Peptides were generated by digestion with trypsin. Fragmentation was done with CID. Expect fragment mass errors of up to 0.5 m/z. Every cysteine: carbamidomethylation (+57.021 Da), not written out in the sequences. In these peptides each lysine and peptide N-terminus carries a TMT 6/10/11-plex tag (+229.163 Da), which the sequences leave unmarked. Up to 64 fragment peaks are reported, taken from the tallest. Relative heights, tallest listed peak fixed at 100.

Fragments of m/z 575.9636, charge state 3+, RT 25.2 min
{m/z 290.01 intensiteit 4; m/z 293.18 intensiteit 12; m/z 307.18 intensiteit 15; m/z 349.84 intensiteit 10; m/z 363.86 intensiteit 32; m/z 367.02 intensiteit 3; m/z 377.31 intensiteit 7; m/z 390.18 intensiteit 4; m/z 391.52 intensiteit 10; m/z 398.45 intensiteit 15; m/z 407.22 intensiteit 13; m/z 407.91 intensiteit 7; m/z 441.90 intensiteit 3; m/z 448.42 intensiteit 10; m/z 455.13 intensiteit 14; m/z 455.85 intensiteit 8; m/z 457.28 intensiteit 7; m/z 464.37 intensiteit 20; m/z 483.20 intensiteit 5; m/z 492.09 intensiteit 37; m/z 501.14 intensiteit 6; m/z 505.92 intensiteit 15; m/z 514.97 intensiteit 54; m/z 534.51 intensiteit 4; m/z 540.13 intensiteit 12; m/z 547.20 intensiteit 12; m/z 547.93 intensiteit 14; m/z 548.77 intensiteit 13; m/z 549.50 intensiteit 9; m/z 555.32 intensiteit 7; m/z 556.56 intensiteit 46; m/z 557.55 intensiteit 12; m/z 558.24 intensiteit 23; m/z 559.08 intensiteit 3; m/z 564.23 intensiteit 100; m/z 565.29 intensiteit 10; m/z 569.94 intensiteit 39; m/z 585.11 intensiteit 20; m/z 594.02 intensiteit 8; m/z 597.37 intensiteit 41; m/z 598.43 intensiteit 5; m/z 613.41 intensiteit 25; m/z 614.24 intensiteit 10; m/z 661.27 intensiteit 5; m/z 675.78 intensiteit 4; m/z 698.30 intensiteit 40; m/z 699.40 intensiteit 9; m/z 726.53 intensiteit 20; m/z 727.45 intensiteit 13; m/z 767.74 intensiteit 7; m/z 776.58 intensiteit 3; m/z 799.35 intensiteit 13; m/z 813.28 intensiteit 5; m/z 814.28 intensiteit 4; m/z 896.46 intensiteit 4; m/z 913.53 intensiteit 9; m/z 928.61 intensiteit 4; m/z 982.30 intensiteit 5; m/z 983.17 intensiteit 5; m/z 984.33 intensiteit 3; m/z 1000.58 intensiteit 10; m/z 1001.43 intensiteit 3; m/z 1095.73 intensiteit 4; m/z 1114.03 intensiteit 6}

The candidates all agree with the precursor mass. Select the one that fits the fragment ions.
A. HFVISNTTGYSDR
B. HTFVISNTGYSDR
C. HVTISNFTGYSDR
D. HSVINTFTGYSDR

Best fit: A
In terms of matched b and y ions, the counts are 25 for A, 14 for B, 13 for C and 12 for D.

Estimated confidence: 0.99
Peak assignments:
| m/z | ion |
|---|---|
| 307.18 | b3++ |
| 349.84 | y6++ |
| 363.86 | b4++ |
| 377.31 | y3 |
| 407.22 | b5++ |
| 448.42 | y8-H2O++ |
| 457.28 | y8++ |
| 464.37 | b6++ |
| 505.92 | b7-H2O++ |
| 514.97 | b7++ |
| 540.13 | y4 |
| 569.94 | parent-H2O+++ |
| 594.02 | b9++ |
| 597.37 | y5 |
| 598.43 | y5 isotope |
| 613.41 | b3 |
| 614.24 | b3 isotope |
| 698.30 | y6 |
| 699.40 | y6 isotope |
| 726.53 | b4 |
| 776.58 | b12++ |
| 799.35 | y7 |
| 913.53 | y8 |
| 1000.58 | y9 or a7 |